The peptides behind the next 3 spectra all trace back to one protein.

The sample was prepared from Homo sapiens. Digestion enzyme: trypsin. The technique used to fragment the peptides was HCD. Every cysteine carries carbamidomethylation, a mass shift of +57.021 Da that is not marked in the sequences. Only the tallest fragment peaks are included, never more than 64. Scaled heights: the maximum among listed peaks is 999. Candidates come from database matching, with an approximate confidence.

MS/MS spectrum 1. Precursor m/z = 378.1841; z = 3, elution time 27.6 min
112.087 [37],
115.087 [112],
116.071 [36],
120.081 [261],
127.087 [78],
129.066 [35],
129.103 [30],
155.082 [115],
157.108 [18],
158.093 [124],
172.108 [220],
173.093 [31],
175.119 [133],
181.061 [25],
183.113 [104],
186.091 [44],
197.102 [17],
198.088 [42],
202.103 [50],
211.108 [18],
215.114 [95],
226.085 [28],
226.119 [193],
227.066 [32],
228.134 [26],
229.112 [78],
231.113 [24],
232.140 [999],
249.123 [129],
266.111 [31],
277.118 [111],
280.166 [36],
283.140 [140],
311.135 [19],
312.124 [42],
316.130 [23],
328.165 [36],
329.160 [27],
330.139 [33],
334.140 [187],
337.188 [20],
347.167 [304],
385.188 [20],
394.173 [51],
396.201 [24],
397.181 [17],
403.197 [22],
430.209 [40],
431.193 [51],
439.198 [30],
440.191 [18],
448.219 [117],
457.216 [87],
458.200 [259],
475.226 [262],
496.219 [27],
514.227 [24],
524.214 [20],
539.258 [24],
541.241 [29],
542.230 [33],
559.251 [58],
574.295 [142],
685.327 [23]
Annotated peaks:
y1 +R: 175.119
y2 +G: 232.140
y3 +D: 347.167
y4 +Q: 475.226
y5 +V: 574.295
b2 +FE: 277.118
b3 +G: 334.140
b4 +P: 431.193
b5 +Q: 559.251
y1-H2O: 157.108
y1-NH3: 158.093
y2-NH3: 215.114
y3-H2O: 329.160
y3-NH3: 330.139
y4-H2O: 457.216
y4-NH3: 458.200
y4-H2O²⁺: 229.112
y6-NH3: 685.327
b3-H2O: 316.130
b5-H2O: 541.241
b5-NH3: 542.230
a2: 249.123
a4: 403.197
int GP-CO: 127.087
int GP: 155.082
int PQ: 226.119
int QV: 228.134
int GPQ: 283.140
immonium R-NH3: 112.087
immonium F: 120.081
Candidate peptides:
  FEGPQVQDGR (confident, 99%)

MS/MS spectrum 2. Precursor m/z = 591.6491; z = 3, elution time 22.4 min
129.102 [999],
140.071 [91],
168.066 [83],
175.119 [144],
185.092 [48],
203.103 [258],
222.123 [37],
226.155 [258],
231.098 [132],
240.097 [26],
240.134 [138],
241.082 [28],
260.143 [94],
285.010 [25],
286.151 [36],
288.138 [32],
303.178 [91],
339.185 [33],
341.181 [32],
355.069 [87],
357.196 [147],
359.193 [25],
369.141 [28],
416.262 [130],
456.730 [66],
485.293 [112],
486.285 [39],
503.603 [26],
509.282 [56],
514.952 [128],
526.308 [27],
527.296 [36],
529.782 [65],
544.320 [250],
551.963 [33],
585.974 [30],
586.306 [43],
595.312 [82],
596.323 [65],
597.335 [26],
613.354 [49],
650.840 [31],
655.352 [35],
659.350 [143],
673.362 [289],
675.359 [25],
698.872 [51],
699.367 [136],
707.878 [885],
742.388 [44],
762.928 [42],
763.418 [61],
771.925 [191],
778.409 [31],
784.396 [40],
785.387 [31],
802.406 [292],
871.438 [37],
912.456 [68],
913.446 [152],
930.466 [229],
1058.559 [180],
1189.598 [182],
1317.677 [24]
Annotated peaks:
y1 +R: 175.119
y2 +Q: 303.178
y3 +L: 416.262
y4 +Q: 544.320
y5 +E: 673.362
y6 +E: 802.406
y7 +Q: 930.466
y8 +K: 1058.559
y8²⁺: 529.782
y9 +M: 1189.598
y10²⁺ +K: 659.350
y11²⁺ +P: 707.878
y12²⁺ +K: 771.925
y12³⁺: 514.952
b2 +TE: 231.098
b3 +K: 359.193
y2-NH3: 286.151
y4-H2O: 526.308
y4-NH3: 527.296
y5-H2O: 655.352
y6-H2O: 784.396
y7-H2O: 912.456
y7-NH3: 913.446
y7-H2O²⁺: 456.730
y10-NH3²⁺: 650.840
y11-H2O²⁺: 698.872
y11-NH3²⁺: 699.367
y12-NH3²⁺: 763.418
b3-H2O: 341.181
a2: 203.103
p-NH3³⁺: 585.974
int KP: 226.155
int KM: 260.143
int PKM: 357.196
int KPKM: 485.293
int PKMKQ: 613.354
int PKMKQE: 742.388
p-NH3³⁺ iso1: 586.306
Candidate peptides:
  TEKPKMKQEEQLQR (confident, 99%)

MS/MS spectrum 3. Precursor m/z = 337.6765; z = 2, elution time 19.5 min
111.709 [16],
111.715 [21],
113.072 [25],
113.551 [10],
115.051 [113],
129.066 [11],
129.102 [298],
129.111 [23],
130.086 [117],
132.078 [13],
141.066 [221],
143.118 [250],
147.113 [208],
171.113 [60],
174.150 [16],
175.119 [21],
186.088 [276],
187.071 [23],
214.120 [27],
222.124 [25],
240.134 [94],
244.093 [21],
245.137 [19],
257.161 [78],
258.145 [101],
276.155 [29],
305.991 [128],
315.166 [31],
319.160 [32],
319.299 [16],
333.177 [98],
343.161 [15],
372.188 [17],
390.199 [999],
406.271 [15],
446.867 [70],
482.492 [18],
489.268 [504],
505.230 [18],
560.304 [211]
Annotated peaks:
y1 +K: 147.113
y2 +E: 276.155
y3 +G: 333.177
y4 +G: 390.199
y5 +V: 489.268
y5²⁺: 245.137
y6 +A: 560.304
b2 +GG: 115.051
b3 +A: 186.088
y1-H2O: 129.102
y1-NH3: 130.086
y2-H2O: 258.145
y3-H2O: 315.166
y4-H2O: 372.188
int GA: 129.066
int AV-CO: 143.118
int AV: 171.113
int GE: 187.071
int VGG: 214.120
int GGE: 244.093
int VGGE: 343.161
Candidate peptides:
  GGAVGGEK (confident, 99%)

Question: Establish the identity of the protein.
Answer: Galactosylgalactosylxylosylprotein 3-beta-glucuronosyltransferase 3 (B3GAT3, O94766).

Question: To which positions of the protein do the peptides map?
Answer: GGAVGGEK (172-179), FEGPQVQDGR (226-235), TEKPKMKQEEQLQR (311-324).

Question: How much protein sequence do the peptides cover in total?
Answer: Covered: 32 of 335 residues = 10%.